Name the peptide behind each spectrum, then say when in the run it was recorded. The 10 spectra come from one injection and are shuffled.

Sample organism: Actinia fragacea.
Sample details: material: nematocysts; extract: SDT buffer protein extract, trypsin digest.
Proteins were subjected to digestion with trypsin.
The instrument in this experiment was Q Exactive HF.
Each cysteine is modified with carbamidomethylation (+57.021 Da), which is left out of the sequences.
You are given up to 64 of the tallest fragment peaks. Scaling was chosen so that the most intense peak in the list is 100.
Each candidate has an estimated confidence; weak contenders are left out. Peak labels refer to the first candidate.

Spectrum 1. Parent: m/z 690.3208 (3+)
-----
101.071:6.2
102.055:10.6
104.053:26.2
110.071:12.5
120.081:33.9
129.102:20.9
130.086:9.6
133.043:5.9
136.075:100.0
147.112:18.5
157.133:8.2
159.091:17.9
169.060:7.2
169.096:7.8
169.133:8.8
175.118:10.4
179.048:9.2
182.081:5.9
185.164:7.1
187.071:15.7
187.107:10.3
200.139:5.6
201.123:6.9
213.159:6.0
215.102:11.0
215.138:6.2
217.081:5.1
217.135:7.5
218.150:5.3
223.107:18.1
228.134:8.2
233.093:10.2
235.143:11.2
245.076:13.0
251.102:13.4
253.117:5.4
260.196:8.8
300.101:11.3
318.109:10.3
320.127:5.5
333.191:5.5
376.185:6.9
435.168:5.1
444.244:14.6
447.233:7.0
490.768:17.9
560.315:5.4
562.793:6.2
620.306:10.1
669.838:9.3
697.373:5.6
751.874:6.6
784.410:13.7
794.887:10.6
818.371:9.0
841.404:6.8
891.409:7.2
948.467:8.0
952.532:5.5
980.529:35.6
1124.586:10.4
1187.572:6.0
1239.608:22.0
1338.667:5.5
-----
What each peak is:
a1: 102.055
imm. M: 104.053
imm. H: 110.071
y1-H2O: 129.102
y1-NH3: 130.086
imm. Y: 136.075
y1: 147.112
imm. W: 159.091
b2-H2O: 169.060
internal-VS-H2O: 169.096
b2: 187.071
internal-VS: 187.107
internal-LN-CO: 200.139
internal-VD: 215.102
internal-YS-CO: 223.107
internal-LN: 228.134
internal-YS-H2O: 233.093
internal-YS: 251.102
b3-H2O: 300.101
b3: 318.109
y2: 333.191
y3: 447.233
y8++: 490.768
y4: 560.315
y10++: 562.793
y11++: 620.306
y12++: 669.838
y5: 697.373
y6: 784.410
y14++: 794.887
y8: 980.529
y10: 1124.586
y11: 1239.608
y12: 1338.667
Best hit: EGMYSYVDGSPVSHLNWK 99%
Recorded at 59.2 min

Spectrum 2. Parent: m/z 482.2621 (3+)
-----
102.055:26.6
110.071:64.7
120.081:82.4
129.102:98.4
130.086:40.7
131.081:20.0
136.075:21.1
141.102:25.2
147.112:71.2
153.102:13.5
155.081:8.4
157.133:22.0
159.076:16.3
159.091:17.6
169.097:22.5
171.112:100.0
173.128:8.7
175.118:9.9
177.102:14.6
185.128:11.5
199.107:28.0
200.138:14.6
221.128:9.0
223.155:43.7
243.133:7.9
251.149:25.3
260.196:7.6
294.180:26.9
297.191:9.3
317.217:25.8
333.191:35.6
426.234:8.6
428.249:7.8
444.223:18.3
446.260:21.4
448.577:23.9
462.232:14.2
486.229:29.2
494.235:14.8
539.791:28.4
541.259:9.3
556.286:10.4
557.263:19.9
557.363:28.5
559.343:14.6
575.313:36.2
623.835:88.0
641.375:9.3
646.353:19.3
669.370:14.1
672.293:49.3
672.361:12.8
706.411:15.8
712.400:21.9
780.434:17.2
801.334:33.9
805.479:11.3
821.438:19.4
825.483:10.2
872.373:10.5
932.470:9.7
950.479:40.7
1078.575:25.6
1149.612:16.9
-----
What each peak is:
imm. E: 102.055
imm. F: 120.081
y1-H2O: 129.102
y1-NH3: 130.086
internal-PA-CO: 141.102
y1: 147.112
internal-PA: 169.097
a2: 171.112
b2: 199.107
internal-AK: 200.138
internal-LE: 243.133
y2: 260.196
internal-PAK: 297.191
y3: 317.217
internal-PAKE: 426.234
y4-H2O: 428.249
y4: 446.260
y12+++: 448.577
y9++: 539.791
internal-PAKED: 541.259
y5: 559.343
y10++: 575.313
y11++: 623.835
y12++: 672.361
y6: 706.411
y7: 821.438
y8-H2O: 932.470
y8: 950.479
y9: 1078.575
y10: 1149.612
Best hit: TPPAKEDFLEGLK 99%
Further peaks fit a co-eluting peptide: DRVDADEALEWK (3+), giving y2 333.191, y3 462.232, b4 486.229, b5 557.263, y5 646.353, b6 672.293, b7 801.334, b8 872.373
Recorded at 42.0 min

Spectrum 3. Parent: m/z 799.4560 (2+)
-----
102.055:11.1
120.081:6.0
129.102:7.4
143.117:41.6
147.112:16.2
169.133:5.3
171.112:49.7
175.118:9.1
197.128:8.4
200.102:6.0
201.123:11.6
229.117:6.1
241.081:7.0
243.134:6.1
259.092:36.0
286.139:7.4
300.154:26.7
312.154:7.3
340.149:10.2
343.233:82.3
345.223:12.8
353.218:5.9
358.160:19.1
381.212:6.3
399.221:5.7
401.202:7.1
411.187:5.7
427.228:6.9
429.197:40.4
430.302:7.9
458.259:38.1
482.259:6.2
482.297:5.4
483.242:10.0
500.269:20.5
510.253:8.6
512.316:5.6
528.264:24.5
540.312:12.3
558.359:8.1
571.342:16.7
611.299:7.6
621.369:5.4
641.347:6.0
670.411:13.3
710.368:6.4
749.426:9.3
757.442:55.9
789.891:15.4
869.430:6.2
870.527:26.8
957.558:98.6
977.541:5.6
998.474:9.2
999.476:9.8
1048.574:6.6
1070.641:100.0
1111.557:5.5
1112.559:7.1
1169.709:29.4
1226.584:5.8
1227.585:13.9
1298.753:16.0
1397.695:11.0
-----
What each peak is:
imm. E: 102.055
y1-H2O: 129.102
a2: 143.117
y1: 147.112
internal-PV-CO: 169.133
b2: 171.112
internal-PV: 197.128
internal-IS: 201.123
internal-EV: 229.117
internal-EE-H2O: 241.081
internal-LE: 243.134
internal-EE: 259.092
b3: 300.154
internal-DPV: 312.154
internal-EEV-H2O: 340.149
y3: 343.233
internal-EEV: 358.160
a4: 401.202
b4-H2O: 411.187
b4: 429.197
y4: 458.259
a5: 500.269
b5-H2O: 510.253
b5: 528.264
y5: 571.342
b6: 641.347
y6: 670.411
b7-H2O: 710.368
y7: 757.442
y8: 870.527
y9: 957.558
y10: 1070.641
y11: 1169.709
y12: 1298.753
Best hit: GLEEVISISVLDPVK 99%
Recorded at 75.5 min

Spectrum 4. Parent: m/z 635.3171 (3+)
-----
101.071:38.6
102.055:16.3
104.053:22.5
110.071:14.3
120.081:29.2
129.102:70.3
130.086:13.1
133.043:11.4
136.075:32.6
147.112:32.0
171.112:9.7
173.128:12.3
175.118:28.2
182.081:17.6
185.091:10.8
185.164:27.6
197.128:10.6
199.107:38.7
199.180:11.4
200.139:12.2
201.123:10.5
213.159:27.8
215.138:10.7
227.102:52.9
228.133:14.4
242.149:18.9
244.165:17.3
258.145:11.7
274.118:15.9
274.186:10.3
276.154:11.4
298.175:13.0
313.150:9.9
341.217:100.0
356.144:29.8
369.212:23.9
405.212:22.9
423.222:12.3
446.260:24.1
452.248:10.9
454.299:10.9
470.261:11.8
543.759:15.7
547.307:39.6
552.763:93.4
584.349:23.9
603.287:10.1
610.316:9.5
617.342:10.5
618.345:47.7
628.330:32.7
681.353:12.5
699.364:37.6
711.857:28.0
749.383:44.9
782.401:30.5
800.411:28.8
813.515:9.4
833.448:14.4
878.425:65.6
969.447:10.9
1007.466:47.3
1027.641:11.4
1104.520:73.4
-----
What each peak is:
imm. E: 102.055
imm. M: 104.053
y1-H2O: 129.102
y1-NH3: 130.086
y1: 147.112
internal-GL: 171.112
internal-SI-CO: 173.128
internal-PS: 185.091
internal-TP: 199.107
internal-SI: 201.123
internal-PE: 227.102
y2-H2O: 258.145
y2: 276.154
internal-PSI: 298.175
b3-H2O: 313.150
internal-PEE: 356.144
internal-PSIA: 369.212
y4: 446.260
internal-PSIAT: 470.261
y10-H2O++: 543.759
y5: 547.307
y10++: 552.763
y11++: 603.287
b6-H2O: 610.316
y6: 618.345
b6: 628.330
b7-H2O: 681.353
b7: 699.364
y7: 749.383
b8-H2O: 782.401
b8: 800.411
y8: 878.425
y9: 1007.466
y10: 1104.520
Best hit: DSKPSIATPEEMATGLEK 99%
Recorded at 49.3 min

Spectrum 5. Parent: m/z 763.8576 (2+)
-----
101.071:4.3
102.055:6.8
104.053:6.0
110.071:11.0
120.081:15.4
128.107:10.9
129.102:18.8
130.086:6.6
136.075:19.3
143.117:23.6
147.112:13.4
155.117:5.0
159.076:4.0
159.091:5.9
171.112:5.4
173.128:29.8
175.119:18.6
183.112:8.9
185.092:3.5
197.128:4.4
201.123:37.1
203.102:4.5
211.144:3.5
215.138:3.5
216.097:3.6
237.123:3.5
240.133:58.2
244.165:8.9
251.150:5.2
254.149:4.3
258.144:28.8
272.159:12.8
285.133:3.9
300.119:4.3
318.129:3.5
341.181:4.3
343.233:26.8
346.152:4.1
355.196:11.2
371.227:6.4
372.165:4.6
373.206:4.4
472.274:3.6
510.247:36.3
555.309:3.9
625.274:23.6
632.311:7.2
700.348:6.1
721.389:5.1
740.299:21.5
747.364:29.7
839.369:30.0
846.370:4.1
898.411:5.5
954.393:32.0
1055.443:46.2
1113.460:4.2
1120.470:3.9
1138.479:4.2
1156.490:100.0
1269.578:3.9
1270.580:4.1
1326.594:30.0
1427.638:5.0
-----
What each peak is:
imm. M: 104.053
imm. F: 120.081
internal-GI-CO: 143.117
internal-TG: 159.076
internal-GI: 171.112
a2: 173.128
y1: 175.119
b2-H2O: 183.112
internal-TT-H2O: 185.092
internal-IT-H2O: 197.128
b2: 201.123
internal-TT: 203.102
internal-IT: 215.138
b3-H2O: 240.133
internal-TGI-H2O: 254.149
b3: 258.144
internal-TGI: 272.159
internal-TTD-H2O: 300.119
internal-TTD: 318.129
a4: 343.233
y3-NH3: 346.152
b4: 371.227
internal-TGIT: 373.206
b5: 472.274
y4: 510.247
b6-H2O: 555.309
y5: 625.274
y6: 740.299
y7: 839.369
y8: 954.393
y9: 1055.443
y10-H2O: 1138.479
y10: 1156.490
y11: 1269.578
y11 13C: 1270.580
y12: 1326.594
y13: 1427.638
Best hit: VTGITTDVDDFGMR 90%
Recorded at 55.2 min

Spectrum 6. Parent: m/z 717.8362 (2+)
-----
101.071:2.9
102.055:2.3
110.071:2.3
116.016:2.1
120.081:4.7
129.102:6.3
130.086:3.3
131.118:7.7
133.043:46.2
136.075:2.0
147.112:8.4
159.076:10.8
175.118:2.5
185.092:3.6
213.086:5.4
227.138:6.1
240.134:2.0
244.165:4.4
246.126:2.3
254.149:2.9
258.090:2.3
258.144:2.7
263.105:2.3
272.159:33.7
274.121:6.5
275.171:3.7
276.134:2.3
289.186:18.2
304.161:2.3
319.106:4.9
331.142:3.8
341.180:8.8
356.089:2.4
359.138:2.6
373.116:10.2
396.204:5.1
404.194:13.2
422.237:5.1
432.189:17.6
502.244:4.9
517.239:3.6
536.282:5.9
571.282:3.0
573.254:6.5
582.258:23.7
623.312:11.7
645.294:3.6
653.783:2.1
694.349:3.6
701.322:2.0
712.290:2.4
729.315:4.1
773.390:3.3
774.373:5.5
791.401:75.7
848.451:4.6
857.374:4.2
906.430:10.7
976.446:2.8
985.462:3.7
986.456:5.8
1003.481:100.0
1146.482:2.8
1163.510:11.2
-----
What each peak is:
imm. Q: 101.071
imm. F: 120.081
y1-H2O: 129.102
y1-NH3: 130.086
imm. C(cam): 133.043
y1: 147.112
b2: 159.076
internal-PD-CO: 185.092
internal-PD: 213.086
a3: 244.165
internal-LC-CO: 246.126
b3-H2O: 254.149
internal-CP: 258.090
y2-NH3: 258.144
b3: 272.159
internal-LC: 274.121
y2: 275.171
internal-FQ: 276.134
internal-GLC: 331.142
internal-CPD: 373.116
y7++: 396.204
a4: 404.194
y3: 422.237
b4: 432.189
y9++: 502.244
internal-PASNF: 517.239
y4: 536.282
y10-H2O++: 573.254
y10++: 582.258
y5: 623.312
internal-PASNFQ: 645.294
y6: 694.349
y7-H2O: 773.390
y7-NH3: 774.373
y7: 791.401
y8: 906.430
y9-H2O: 985.462
y9-NH3: 986.456
y9: 1003.481
y10-NH3: 1146.482
y10: 1163.510
Best hit: TGLCPDPASNFQK 99%
Recorded at 37.5 min

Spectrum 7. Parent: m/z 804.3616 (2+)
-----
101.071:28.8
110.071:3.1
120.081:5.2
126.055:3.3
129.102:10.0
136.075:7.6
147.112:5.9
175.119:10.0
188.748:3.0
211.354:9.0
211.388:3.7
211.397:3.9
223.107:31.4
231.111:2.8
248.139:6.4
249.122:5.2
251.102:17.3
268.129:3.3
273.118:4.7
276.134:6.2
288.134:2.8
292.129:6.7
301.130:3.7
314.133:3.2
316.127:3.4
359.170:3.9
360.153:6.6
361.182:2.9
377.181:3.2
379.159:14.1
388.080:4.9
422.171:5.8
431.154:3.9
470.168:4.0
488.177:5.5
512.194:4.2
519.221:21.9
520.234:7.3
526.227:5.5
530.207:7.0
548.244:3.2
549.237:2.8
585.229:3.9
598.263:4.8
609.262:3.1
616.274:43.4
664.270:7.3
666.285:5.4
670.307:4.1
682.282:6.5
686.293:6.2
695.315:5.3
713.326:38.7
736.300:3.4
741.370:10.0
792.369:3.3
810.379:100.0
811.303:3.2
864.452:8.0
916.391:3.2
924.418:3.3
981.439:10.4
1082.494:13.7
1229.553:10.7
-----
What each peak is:
imm. Q: 101.071
imm. F: 120.081
y1-H2O: 129.102
imm. Y: 136.075
y1: 147.112
a2: 223.107
internal-FT-H2O: 231.111
internal-QF-CO: 248.139
internal-FT: 249.122
b2: 251.102
internal-TGN: 273.118
internal-QF: 276.134
internal-YQ: 292.129
internal-QFT-H2O: 359.170
internal-QFT: 377.181
b3: 379.159
y3: 422.171
internal-PPCD: 470.168
y4: 519.221
b4: 526.227
y5-H2O: 598.263
b5-H2O: 609.262
y5: 616.274
internal-PPPPCD: 664.270
b6-H2O: 666.285
y12-H2O++: 670.307
y6-H2O: 695.315
y6: 713.326
y7-H2O: 792.369
y7: 810.379
y8: 924.418
y9: 981.439
y10: 1082.494
y11: 1229.553
Best hit: SYQFTGNPPPPCDK 99%
Recorded at 31.4 min

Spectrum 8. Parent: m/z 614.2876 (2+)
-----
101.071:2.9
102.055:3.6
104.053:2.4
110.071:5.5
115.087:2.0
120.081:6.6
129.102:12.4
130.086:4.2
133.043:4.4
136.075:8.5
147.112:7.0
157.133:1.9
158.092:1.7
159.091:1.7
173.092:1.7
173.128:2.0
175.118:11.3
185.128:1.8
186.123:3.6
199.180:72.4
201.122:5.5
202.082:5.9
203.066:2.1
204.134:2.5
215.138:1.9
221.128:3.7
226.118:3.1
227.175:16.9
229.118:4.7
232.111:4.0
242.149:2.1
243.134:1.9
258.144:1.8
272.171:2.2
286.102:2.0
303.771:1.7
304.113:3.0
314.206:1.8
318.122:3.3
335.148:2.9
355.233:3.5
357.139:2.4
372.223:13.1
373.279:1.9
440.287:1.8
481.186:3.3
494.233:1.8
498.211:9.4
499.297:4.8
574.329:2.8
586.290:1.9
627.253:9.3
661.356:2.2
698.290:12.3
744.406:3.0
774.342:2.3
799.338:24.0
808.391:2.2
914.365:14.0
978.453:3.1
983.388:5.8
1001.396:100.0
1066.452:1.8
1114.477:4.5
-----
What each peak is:
imm. E: 102.055
imm. C(cam): 133.043
imm. Y: 136.075
y1-NH3: 158.092
internal-TA: 173.092
internal-IS-CO: 173.128
y1: 175.118
a2: 199.180
internal-IS: 201.122
internal-SD: 203.066
b2: 227.175
internal-SDT-H2O: 286.102
internal-SDT: 304.113
b3: 314.206
y2-NH3: 318.122
y2: 335.148
y3-NH3: 481.186
y3: 498.211
y4: 627.253
y5: 698.290
y6: 799.338
y7: 914.365
y8-H2O: 983.388
y8: 1001.396
y9: 1114.477
Best hit: LISDTAEYCR 99%
Recorded at 27.6 min

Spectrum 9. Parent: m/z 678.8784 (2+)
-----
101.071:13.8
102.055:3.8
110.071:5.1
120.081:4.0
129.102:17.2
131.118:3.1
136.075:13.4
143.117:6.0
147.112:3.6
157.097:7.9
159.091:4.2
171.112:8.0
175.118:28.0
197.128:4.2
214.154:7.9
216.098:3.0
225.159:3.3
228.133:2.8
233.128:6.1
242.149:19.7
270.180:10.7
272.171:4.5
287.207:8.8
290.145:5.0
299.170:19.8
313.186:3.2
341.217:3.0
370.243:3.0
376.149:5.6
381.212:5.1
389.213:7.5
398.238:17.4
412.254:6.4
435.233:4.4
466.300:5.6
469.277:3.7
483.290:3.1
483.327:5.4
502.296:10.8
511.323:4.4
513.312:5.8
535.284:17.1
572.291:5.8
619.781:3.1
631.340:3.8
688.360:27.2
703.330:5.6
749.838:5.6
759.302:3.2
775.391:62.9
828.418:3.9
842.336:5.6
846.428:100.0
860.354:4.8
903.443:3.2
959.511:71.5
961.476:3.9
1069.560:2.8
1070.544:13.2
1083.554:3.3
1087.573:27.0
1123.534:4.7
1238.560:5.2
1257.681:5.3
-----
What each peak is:
imm. Q: 101.071
imm. E: 102.055
a2: 129.102
internal-GI-CO: 143.117
b2: 157.097
internal-GI: 171.112
y1: 175.118
internal-IQ-CO: 214.154
internal-ASG: 216.098
internal-IQ: 242.149
b3: 270.180
y2: 290.145
internal-GIQ: 299.170
internal-QLA: 313.186
a4: 370.243
b4-NH3: 381.212
y3: 389.213
b4: 398.238
internal-GIQL: 412.254
a5: 483.327
y4: 502.296
b5: 511.323
y10-H2O++: 535.284
y5: 631.340
y6: 688.360
y7: 775.391
y8-H2O: 828.418
y8: 846.428
y9: 959.511
y10-H2O: 1069.560
y10-NH3: 1070.544
y10: 1087.573
y12: 1257.681
Best hit: VGIQLASGEIVDR 99%
Further peaks fit a co-eluting peptide: YSHGQADTLNEPYDYGSIMHYPR (4+), giving y2 272.171, y3 435.233, y4 572.291, y5 703.330, b7 759.302, b8 860.354, y7 903.443, y9 1123.534, y10 1238.560
Recorded at 49.6 min

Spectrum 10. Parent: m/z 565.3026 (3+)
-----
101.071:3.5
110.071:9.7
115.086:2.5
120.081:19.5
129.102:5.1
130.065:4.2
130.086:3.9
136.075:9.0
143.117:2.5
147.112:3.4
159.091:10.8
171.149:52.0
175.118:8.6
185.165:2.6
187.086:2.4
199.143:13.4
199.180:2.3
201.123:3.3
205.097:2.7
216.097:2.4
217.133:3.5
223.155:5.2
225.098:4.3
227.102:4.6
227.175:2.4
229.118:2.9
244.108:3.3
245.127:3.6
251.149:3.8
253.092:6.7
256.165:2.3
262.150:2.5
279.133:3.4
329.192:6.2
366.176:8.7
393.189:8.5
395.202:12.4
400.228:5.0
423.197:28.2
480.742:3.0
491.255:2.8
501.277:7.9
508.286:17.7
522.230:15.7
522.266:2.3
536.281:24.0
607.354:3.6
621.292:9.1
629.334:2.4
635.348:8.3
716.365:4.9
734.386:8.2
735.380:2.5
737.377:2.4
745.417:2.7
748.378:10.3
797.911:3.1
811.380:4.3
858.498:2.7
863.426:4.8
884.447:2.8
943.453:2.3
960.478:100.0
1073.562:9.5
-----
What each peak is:
imm. H: 110.071
a2: 171.149
y1: 175.118
b2: 199.143
internal-ID-CO: 201.123
internal-HI-CO: 223.155
internal-DH-CO: 225.098
internal-PE: 227.102
internal-ID: 229.118
y2-NH3: 245.127
internal-HI: 251.149
internal-DH: 253.092
b3: 256.165
y2: 262.150
internal-IDH: 366.176
y3: 393.189
internal-GIDH: 423.197
y8++: 480.742
y4: 522.230
y6-H2O: 716.365
y6: 734.386
y13++: 748.378
y14++: 797.911
y7: 863.426
y8-NH3: 943.453
y8: 960.478
y9: 1073.562
Best hit: VVGIDHIPELVEMSR 99%
Recorded at 62.7 min